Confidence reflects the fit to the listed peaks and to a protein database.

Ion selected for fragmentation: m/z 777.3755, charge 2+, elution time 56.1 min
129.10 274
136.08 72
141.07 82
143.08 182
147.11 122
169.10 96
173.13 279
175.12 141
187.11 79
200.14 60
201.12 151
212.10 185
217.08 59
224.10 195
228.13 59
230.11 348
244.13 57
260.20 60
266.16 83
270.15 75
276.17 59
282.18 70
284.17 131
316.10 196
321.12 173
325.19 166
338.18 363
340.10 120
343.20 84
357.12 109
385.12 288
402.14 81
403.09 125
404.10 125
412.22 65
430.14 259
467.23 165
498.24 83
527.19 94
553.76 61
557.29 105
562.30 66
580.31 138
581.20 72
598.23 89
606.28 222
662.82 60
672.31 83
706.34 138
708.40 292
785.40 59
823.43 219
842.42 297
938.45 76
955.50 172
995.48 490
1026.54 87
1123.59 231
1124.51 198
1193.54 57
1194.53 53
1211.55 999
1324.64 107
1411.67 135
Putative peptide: [Carbamyl]-VSISEGDDKIEYR - 0.99
Modifications: carbamylation on the N-terminus
Chemical formula: C65H104N18O26
Precursor mass error: -0.3 ppm
Matched intensity: 56%
Bond coverage: 11 of 12
Protein's organism: Homo sapiens
Measured neutral mass: 1552.736 Da
Fragment ions: imm Y (136.08); b1 (143.08); SI-CO internal (173.13); y1 (175.12); SI internal (201.12); b2-H2O (212.10); SE internal (217.08); b2 (230.11); DK internal (244.13); b3-H2O (325.19); y2 (338.18); b3 (343.20); y6++ (412.22); y3 (467.23); y8++ (498.24); y9-H2O++ (553.76); y4-H2O (562.30); y4 (580.31); y10++ (606.28); y11++ (662.82); y12++ (706.34); y5 (708.40); y6 (823.43); y7 (938.45); y8 (995.48); y10-H2O (1193.54); y10-NH3 (1194.53); y10 (1211.55); y11 (1324.64); y12 (1411.67)

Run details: Species sampled: Homo sapiens. Proteins were subjected to digestion with trypsin. Fragmentation used: HCD.